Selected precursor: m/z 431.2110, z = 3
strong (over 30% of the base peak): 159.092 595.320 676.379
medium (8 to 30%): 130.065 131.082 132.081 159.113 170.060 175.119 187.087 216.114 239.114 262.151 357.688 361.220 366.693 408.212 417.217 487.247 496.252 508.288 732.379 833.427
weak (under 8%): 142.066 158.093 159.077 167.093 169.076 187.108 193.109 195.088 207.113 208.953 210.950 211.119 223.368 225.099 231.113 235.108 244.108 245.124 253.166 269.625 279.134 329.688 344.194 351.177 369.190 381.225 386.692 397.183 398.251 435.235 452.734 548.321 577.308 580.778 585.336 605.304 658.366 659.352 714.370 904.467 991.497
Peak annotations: 175.12 (y1), 262.15 (y2), 361.22 (y3), 508.29 (y4), 595.32 (y5), 732.38 (y6), 366.69 (y6++), 833.43 (y7), 417.22 (y7++), 904.47 (y8), 452.73 (y8++), 991.50 (y9), 496.25 (y9++), 158.09 (y1-NH3), 245.12 (y2-NH3), 344.19 (y3-NH3), 577.31 (y5-H2O), 714.37 (y6-H2O), 357.69 (y6-H2O++), 408.21 (y7-H2O++), 487.25 (y9-H2O++), 580.78 (y10-NH3++), 131.08 (internal SA-CO), 159.08 (internal SA), 159.11 (internal VS-CO), 187.11 (internal VS), 207.11 (internal SF-CO), 211.12 (internal TH-CO), 216.11 (internal GW-CO), 225.10 (internal HS), 235.11 (internal SF), 239.11 (internal TH), 244.11 (internal GW), 397.18 (internal SATH), 159.09 (imm. W)
Potential peptides:
* GGWSATHSFVSR (99%)
Elemental formula: C57H82N18O17
Precursor mass error: +0.5 ppm
Matched intensity: 70%
Cleavages seen: 9 of 11
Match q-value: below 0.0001
Protein match: Purple acid phosphatase (KK1_020667, A0A151UAS9)
Position in protein: 80-91
Order taken from the database: G1-W3

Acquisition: Sampled organism(s): Cajanus cajan. Sample details: material: leaf. Proteins were cut into peptides with trypsin. The mass spectrometer was Q Exactive HF.